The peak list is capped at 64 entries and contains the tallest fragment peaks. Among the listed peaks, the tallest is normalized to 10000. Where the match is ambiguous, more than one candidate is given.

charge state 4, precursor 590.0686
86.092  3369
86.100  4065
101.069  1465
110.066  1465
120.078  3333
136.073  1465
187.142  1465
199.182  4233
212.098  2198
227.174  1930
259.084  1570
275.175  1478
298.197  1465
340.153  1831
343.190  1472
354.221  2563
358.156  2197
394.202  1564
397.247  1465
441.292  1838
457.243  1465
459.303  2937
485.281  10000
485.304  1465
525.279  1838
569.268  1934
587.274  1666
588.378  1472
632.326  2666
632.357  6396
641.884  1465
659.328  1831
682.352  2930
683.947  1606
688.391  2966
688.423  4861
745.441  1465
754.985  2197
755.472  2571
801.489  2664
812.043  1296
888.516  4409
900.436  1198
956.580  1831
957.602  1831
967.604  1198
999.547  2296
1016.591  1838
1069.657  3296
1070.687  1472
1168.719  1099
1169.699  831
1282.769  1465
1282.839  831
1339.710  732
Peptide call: EEVAGTLEAVQTIQSITQALQK, probability 0.90
Mods: none
Chemical formula: C101H173N27O37
Calculated mass: 2356.2486 Da
Precursor mass error: -1.4 ppm
Share of listed intensity explained: 28%
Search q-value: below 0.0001
Precursor neutral mass: 2356.245 Da
Residues whose order the peaks leave open: E1-V3, A4-T6, L7-A9, V10-I13, T17-Q18, A19-L20, Q21-K22
Ion assignments: 86.100 -> imm. L/I, 275.175 -> y2, 340.153 -> b3-H2O, 358.156 -> b3, 459.303 -> y4, 569.268 -> b6-H2O, 587.274 -> b6, 682.352 -> b7-H2O, 688.391 -> y6, 801.489 -> y7, 888.516 -> y8, 900.436 -> b9, 999.547 -> y9-NH3, 1016.591 -> y9

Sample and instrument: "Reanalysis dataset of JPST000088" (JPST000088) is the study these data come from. The sample analysed here came from Homo sapiens. Protein digestion was performed with trypsin. Tandem mass spectra were obtained on TripleTOF 5600.